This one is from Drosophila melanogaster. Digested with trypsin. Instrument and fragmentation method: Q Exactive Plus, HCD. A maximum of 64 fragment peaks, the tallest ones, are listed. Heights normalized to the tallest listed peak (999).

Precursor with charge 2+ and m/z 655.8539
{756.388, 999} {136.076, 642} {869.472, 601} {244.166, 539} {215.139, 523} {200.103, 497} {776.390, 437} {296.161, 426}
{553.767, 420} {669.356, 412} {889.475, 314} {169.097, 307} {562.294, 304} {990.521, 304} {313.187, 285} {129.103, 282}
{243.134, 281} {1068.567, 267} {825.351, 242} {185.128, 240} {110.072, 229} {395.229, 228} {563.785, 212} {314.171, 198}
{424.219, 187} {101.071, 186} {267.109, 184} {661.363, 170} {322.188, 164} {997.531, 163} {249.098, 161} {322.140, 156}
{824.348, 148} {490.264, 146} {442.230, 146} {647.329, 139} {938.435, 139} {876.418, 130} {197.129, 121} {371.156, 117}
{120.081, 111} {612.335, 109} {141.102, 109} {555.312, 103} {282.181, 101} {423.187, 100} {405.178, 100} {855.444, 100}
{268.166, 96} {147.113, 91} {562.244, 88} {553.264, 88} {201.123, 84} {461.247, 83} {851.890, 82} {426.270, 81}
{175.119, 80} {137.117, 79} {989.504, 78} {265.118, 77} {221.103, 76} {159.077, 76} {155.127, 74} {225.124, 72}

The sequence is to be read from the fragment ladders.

The precursor, m/z 655.8539 with charge state 2+, has neutral mass 1309.693 Da.

y ions in order from the C-terminus, measured from water plus a proton (19.018):
y1 185.128: +166.110 = R(+10.01)
y2 313.187: +128.059 = Q
y3 426.270: +113.083 = L/I
y ion 612.335: +186.065 = possibly W, or A + D, or E + G
y ion 669.356: +57.021 = G
y ion 869.472: +200.116 = possibly L/I + S, or T + V
y ion 997.531: +128.059 = Q
y ion 1068.567: +71.036 = A
Interval from the last y ion to the full peptide (MH+): 242.13 = possibly E + L/I, or K + N

b-ion series, N-terminus onward, starting at 1.007 (a proton):
b2 243.134: +242.127 = possibly E + L/I, or K + N
b3 314.171: +71.037 = A
b4 442.230: +128.059 = Q
b5 555.312: +113.082 = L/I
b ion 756.388: +201.076 = possibly N + S

b 555.312 plus y 669.356 differs from the neutral mass plus two protons by 87.04 = S
b 756.388 plus y 612.335 differs from the neutral mass plus two protons by 57.02 = G
b 756.388 plus y 426.270 differs from the neutral mass plus two protons by 129.05 = E

Partial sequence: <gap 242.127>AQLSGGELQR[+10.0083]. Any L could be I.

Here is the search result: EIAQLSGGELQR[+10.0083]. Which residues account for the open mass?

The gap of 242.127 is EI, calculated 242.127.
Total: 1309.687 Da calculated, 1309.693 Da from the precursor.

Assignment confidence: confident, 99%
Interpreted peaks:
mz,ion
101.071,imm(Q)
185.128,y1
215.139,a2
225.124,b2-H2O
243.134,b2
296.161,b3-H2O
313.187,y2
314.171,b3
424.219,b4-H2O
426.270,y3
442.230,b4
490.264,y9-H2O++
555.312,b5
612.335,y5
669.356,y6
756.388,b8
869.472,y8
997.531,y9
1068.567,y10